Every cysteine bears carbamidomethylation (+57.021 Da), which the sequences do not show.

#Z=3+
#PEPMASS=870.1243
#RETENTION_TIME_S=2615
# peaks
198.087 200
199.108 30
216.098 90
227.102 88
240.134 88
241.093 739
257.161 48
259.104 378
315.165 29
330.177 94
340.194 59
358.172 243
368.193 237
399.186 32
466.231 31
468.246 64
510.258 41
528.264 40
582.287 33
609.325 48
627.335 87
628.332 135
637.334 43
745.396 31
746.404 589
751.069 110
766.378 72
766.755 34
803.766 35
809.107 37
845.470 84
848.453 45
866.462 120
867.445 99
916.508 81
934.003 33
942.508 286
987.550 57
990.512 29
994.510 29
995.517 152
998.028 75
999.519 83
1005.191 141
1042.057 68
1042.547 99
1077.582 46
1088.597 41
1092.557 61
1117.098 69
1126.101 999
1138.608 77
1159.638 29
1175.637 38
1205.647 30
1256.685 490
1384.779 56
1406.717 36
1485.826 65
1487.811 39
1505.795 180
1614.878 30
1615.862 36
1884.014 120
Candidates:
* [+43.0058]-SQVPAAQPTAETKPATAAVPTSQSVK, 0.99
Molecular formula: C111H186N32O40 | Theoretical neutral mass: 2607.3504 Da | Share of listed intensity explained: 73% | Species: Homo sapiens | Precursor neutral mass: 2607.351 Da | Order not shown by the fragments: S1-Q2, A6-Q7, P8-A10, P20-K26
Ions assigned:
746.404 → y7
845.470 → y8 +V
916.508 → y9 +A
987.550 → y10 +A
1088.597 → y11 +T
1159.638 → y12 +A
1256.685 → y13 +P
1384.779 → y14 +K
1485.826 → y15 +T
1614.878 → y16 +E
1884.014 → y19 +PTA
942.508 → y19^2+
1042.057 → y21^2+ +AQ
1077.582 → y22^2+ +A
1126.101 → y23^2+ +P
751.069 → y23^3+
1175.637 → y24^2+ +V
259.104 → b2 +[+43.0058]-SQ
358.172 → b3 +V
934.003 → y19-NH3^2+
998.028 → y20-NH3^2+
1117.098 → y23-H2O^2+
241.093 → b2-H2O
330.177 → a3
198.087 → internal-SQ-H2O
199.108 → internal-PT
216.098 → internal-SQ
240.134 → internal-PAA
315.165 → internal-QSV
368.193 → internal-PAAQ
399.186 → internal-PTAE
628.332 → internal-PTAETK

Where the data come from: The sample comes from Homo sapiens. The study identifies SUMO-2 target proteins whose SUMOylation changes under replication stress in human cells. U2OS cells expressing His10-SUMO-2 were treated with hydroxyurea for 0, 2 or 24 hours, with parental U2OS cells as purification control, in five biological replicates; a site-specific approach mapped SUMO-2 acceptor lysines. Sample details: strain: U2OS; treatment: hydroxyurea; time: 24 h; extract: His10-SUMO-2 conjugate purification (denaturing). Digestion enzyme: trypsin. How were the ions fragmented? By HCD.